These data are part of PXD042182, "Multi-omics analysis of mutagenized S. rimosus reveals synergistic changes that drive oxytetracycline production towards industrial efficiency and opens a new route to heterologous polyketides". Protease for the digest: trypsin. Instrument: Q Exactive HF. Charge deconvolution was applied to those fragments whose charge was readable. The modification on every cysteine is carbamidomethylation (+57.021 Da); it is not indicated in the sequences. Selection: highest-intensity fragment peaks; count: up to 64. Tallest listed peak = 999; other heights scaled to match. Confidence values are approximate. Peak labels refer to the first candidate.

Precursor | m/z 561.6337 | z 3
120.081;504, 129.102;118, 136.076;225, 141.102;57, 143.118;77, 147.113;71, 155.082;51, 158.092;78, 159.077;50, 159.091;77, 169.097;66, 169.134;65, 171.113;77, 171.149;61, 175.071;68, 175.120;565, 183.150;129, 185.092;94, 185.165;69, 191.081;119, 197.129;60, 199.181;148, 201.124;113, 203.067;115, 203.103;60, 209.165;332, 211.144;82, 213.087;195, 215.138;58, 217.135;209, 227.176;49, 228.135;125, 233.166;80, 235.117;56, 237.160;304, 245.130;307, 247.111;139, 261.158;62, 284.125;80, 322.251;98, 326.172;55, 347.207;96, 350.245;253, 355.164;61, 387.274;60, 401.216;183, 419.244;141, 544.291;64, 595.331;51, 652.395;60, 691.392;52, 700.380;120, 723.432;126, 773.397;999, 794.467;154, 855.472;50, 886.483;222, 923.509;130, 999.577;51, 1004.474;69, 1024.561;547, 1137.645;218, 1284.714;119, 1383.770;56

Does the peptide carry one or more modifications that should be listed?
No modifications to list.

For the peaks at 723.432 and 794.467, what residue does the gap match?
Gap: 71.035 | Match: alanine (A) | Residue mass: 71.037

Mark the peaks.
175.12 y1, 387.27 y3, 652.40 y5, 723.43 y6, 794.47 y7, 923.51 y8, 1024.56 y9, 1137.65 y10, 1284.71 y11, 691.39 y12²⁺, 203.07 b2, 158.09 y1-NH3, 284.13 b3-H2O, 175.07 a2, 120.08 imm(F)

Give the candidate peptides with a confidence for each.
SDVPFITEAAQHLVR
How sure: 99%
Other candidates: none found